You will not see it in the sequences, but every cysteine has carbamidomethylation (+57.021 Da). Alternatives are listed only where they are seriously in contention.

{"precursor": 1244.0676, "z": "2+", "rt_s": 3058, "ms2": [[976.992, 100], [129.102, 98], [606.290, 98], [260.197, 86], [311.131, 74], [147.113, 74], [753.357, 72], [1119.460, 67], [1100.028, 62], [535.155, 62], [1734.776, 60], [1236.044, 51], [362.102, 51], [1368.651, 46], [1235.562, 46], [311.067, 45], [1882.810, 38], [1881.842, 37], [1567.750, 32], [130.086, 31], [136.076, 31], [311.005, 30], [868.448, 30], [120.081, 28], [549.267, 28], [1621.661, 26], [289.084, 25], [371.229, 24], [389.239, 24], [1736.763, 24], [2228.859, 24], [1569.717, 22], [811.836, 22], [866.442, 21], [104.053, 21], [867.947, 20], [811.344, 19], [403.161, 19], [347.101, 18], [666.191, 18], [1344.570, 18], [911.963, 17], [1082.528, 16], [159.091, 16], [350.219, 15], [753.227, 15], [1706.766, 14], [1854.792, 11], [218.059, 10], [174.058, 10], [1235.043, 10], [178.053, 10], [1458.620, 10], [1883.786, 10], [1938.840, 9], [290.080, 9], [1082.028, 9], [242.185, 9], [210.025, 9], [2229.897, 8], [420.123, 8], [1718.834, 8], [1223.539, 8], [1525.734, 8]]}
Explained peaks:
147.113: y1
260.197: y2
389.239: y3
549.267: y4
606.290: y5
753.357: y6
866.442: y7
1368.651: y11
867.947: y14(2+)
976.992: y16(2+)
1100.028: y18(2+)
174.058: b1
289.084: b2
420.123: b3
535.155: b4
666.191: b5
753.227: b6
1119.460: b9
1344.570: b11
1458.620: b12
1621.661: b13
811.344: b13(2+)
1734.776: b14
1881.842: b15
1938.840: b16
129.102: y1-H2O
130.086: y1-NH3
242.185: y2-H2O
371.229: y3-H2O
1706.766: a14
1235.043: precursor-H2O(2+)
1235.562: precursor-NH3(2+)
218.059: int GC
290.080: int CE
347.101: int GCE
362.102: int DMD
403.161: int CEL
104.053: immonium M
120.081: immonium F
136.076: immonium Y
868.448: y14(2+) iso1
Best hit: (+42.01)-MDMDMSPLRPQNYLFGCELK
Confidence: 99%
Other candidates: none in contention
Modifications: acetylation on the N-terminus; Theoretical neutral mass: 2486.1102 Da; Error: +4.2 ppm; Intensity explained: 74%; Source protein: Nucleophosmin (NPM1, P06748); Residues: 5-24; Organism: Homo sapiens; Precursor neutral mass: 2486.121 Da

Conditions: Organism of origin: Homo sapiens. Conditions of this sample: strain: HUVEC; material: endothelial cell lysate immunoprecipitate; method: nanoLC-MS/MS Q Exactive, label-free DDA. The fragmentation method was HCD.